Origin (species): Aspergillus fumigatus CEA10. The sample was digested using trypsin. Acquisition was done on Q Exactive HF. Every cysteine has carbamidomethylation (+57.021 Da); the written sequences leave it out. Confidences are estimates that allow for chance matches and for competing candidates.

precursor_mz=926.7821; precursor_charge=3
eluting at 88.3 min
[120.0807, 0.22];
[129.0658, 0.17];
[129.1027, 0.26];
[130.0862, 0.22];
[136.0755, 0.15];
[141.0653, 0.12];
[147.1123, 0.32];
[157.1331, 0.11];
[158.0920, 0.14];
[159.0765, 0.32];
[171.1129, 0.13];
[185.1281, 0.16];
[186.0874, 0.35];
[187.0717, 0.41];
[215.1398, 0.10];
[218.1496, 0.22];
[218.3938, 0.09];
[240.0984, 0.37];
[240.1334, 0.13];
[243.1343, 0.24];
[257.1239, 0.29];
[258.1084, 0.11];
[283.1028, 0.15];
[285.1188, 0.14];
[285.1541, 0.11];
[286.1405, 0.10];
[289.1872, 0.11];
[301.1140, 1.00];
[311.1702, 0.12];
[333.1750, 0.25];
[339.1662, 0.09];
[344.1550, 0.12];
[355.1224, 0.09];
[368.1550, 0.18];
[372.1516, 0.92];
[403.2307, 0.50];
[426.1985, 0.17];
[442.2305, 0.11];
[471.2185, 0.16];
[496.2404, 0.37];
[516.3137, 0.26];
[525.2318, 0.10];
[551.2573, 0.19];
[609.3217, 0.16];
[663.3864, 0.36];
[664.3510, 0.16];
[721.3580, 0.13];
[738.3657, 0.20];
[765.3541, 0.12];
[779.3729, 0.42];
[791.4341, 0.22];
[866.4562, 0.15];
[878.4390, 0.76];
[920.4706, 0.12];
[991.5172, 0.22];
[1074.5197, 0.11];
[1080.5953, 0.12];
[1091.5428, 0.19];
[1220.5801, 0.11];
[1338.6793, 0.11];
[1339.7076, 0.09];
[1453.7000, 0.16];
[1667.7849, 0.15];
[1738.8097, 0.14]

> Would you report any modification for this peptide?
None.

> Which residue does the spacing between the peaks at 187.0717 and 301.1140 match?
Observed difference: 114.0423. Matching residue: asparagine (N). Residue mass: 114.0429.

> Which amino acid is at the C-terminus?
That is lysine (K).

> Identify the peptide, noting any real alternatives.
1. DANAVALEQQADVDEETLKEIYGEK 99%

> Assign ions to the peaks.
301.1140 → b3
372.1516 → b4
187.0717 → b2
496.2404 → y4
240.0984 → internal EQ-H2O
186.0874 → internal AN
159.0765 → a2
147.1123 → y1
257.1239 → internal QQ
129.1027 → y1-H2O
333.1750 → y3
243.1343 → internal LE
130.0862 → y1-NH3
738.3657 → y6
185.1281 → internal AL
471.2185 → b5
609.3217 → y5
1453.7000 → y12
283.1028 → b3-H2O
866.4562 → y7
136.0755 → imm(Y)
1667.7849 → y14
1738.8097 → y15
158.0920 → internal AN-CO
171.1129 → internal AV
1080.5953 → y9
344.1550 → a4
157.1331 → internal AL-CO
258.1084 → internal EQ
285.1541 → internal NAV
442.2305 → internal ALEQ
1338.6793 → y11
215.1398 → internal TL
525.2318 → b6-NH3
286.1405 → internal ADV
355.1224 → b4-NH3

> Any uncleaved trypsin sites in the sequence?
The enzyme failed to cut after K19, giving a count of 1.

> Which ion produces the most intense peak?
m/z 301.1140, ion b3, the first 3 residues (DAN), charge 1+.

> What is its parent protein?
Elongation factor 1-alpha (SUP35, A0A8H4ID25), residues 250 to 274.